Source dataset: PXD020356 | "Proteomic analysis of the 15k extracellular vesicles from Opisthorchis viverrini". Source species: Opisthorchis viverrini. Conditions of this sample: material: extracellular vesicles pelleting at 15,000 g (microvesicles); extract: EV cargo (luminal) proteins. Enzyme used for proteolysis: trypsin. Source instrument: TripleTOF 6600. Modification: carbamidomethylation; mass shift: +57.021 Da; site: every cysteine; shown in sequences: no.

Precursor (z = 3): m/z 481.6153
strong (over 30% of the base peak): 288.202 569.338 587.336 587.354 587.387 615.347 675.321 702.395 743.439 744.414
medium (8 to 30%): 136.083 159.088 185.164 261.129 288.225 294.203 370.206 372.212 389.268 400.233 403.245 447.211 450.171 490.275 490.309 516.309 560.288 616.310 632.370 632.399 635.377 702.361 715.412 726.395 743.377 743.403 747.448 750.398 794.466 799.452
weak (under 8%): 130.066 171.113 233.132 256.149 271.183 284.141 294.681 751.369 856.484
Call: IPYLQQLPTTLR [0.90]
Mods: none | Calculated mass: 1441.8293 Da | Intensity explained: 26% | Bond coverage: 4 of 11
Labelled peaks: 288.20 [y2], 587.35 [y5], 615.35 [b5], 743.40 [b6], 856.48 [b7], 569.34 [y5-H2O], 715.41 [a6], 370.21 [internal LQQ]